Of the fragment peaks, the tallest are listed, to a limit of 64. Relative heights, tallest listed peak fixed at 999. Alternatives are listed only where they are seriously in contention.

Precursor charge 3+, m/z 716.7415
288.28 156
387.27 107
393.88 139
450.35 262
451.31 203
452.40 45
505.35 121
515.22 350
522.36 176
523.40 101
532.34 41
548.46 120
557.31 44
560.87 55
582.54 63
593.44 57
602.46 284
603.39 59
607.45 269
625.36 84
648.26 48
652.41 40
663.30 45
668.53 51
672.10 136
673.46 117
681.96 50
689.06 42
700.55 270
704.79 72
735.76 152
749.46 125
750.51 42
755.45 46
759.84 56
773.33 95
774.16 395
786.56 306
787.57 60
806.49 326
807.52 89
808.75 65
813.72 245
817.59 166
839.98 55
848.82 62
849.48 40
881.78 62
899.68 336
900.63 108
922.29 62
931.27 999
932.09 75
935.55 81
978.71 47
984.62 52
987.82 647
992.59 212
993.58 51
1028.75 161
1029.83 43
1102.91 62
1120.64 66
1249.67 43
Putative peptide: [TMTpro]-SLPALIEQGEGFSQVLR
Reliability: 99%
Chemical formula: C90[13C]7H159N23[15N]2O29
Monoisotopic mass: 2147.1911 Da
Mass error: +5.4 ppm
Cleavages seen: 13 of 16
Organism: Homo sapiens
Identified fragments: 288.28: y2; 387.27: y3; 393.88: b5^2; 450.35: b6^2; 505.35: b2; 515.22: y4 or b7^2; 560.87: y10^2; 602.46: y5 or b3; 607.45: b9^2; 625.36: y11^2; 672.10: b10^2; 673.46: b4; 681.96: y12^2; 700.55: b11^2; 749.46: y6; 750.51: y6+i; 774.16: y14^2 or b12^2; 786.56: b5; 787.57: b5+i; 806.49: y7; 807.52: y7+i; 813.72: y15-18^2; 817.59: b13^2; 899.68: b6; 900.63: b6+i; 931.27: b15^2; 935.55: y8; 978.71: b16-18^2; 987.82: b16^2; 992.59: y9; 993.58: y9+i; 1028.75: b7; 1029.83: b7+i; 1120.64: y10; 1249.67: y11

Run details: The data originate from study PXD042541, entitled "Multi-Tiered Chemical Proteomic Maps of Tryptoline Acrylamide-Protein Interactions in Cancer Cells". Sample from Homo sapiens. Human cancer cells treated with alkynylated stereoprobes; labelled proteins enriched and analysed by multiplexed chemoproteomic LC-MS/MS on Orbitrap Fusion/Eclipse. Experimental condition: strain: Ramos; material: cells. Peptides were produced with trypsin as the protease. The method of fragmentation was CID. Fragments were measured at unit resolution, so match them within 0.5 m/z.